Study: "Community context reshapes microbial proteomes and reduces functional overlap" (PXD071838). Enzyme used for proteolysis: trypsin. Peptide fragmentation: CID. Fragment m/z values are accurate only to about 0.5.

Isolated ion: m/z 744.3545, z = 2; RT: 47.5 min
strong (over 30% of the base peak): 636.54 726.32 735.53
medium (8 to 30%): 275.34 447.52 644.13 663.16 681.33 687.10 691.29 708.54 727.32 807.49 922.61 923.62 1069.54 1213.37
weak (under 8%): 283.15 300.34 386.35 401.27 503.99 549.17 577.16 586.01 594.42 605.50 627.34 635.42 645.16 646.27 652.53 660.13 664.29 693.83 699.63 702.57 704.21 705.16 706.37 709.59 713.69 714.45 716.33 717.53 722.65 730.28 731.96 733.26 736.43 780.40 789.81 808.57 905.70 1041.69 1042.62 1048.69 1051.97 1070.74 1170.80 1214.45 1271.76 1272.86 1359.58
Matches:
1) TDTTFDVNFGDKK | very high, 99%
Mods: none; Elemental formula: C65H98N16O24; Mass error: +0.3 ppm; Share of listed intensity explained: 66%; Protein: Alpha-1,4 glucan phosphorylase (SAMN02745229_03472, A0A1M6D8T3); Organism: Butyrivibrio fibrisolvens; Precursor neutral mass: 1486.694 Da; Order not fixed by the main ion series: T1-D2, G10-D11
Fragment assignments: {"y(2)": 275.34, "b(3)-H2O": 300.34, "b(4)-H2O": 401.27, "y(4)": 447.52, "y(10) 2+": 586.01, "y(5)": 594.42, "y(11) 2+": 636.54, "b(6)-H2O or b(12)-NH3 2+": 663.16, "b(6)": 681.33, "y(6)-NH3": 691.29, "y(6)": 708.54, "y(6) iso1": 709.59, "prec-H2O 2+": 735.53, "b(7)": 780.40, "y(7)": 807.49, "y(7) iso1": 808.57, "y(8)": 922.61, "y(8) iso1": 923.62, "b(9)": 1041.69, "b(9) iso1": 1042.62, "y(9)": 1069.54, "y(9) iso1": 1070.74, "y(10)": 1170.80, "b(11)": 1213.37, "b(11) iso1": 1214.45, "y(11)": 1271.76, "y(11) iso1": 1272.86}